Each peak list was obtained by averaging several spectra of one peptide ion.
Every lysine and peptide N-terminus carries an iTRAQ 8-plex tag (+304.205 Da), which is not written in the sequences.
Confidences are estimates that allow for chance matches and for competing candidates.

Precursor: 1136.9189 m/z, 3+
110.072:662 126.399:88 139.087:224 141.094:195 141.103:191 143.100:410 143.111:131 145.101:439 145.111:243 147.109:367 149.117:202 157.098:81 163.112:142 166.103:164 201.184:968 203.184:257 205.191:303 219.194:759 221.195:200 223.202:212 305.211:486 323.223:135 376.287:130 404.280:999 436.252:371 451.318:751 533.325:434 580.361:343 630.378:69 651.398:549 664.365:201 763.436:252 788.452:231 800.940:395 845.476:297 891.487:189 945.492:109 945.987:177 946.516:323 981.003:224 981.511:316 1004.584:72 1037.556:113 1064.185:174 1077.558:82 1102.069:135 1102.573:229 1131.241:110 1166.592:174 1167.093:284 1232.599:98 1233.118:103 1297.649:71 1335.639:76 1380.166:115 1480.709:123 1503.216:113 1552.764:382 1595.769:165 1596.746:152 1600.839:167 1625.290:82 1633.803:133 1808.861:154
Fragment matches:
m/z 451.32: y1 +K
m/z 580.36: y2 +E
m/z 651.40: y3 +A
m/z 788.45: y4 +H
m/z 845.48: y5 +G
m/z 946.52: y6 +T
m/z 1077.56: y7 +M
m/z 1335.64: y9 +EE
m/z 1808.86: y14
m/z 1503.22: y24(2+)
m/z 404.28: b1 +V
m/z 533.33: b2 +E
m/z 664.37: b3 +M
m/z 763.44: b4 +V
m/z 891.49: b5 +Q
m/z 1004.58: b6 +I
m/z 630.38: b8(2+) +VR
m/z 1600.84: b11 +PED
m/z 800.94: b11(2+)
m/z 945.49: b14(2+) +SMA
m/z 981.00: b15(2+) +A
m/z 1037.56: b16(2+) +L
m/z 1102.07: b17(2+) +E
m/z 1166.59: b18(2+) +E
m/z 376.29: a1
m/z 1131.24: p-17(3+)
m/z 110.07: imm H
m/z 305.21: whole tag
m/z 945.99: b14(2+) M+1
m/z 981.51: b15(2+) M+1
m/z 1102.57: b17(2+) M+1
m/z 1167.09: b18(2+) M+1
Plausible peptides: {"VEMVQIVRPEDSMAALEEMTGHAEK": "99%"}
Intensity explained: 54%
Bonds covered: 19 of 24
Source protein: Serine--tRNA ligase (serS, P0A8L1)
Position in protein: 290-314
Taxon: Escherichia coli
Residues the ladder does not order: V7-R8, P9-D11, S12-A14

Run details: The sample comes from Escherichia coli. For these spectra the fragmentation method was HCD.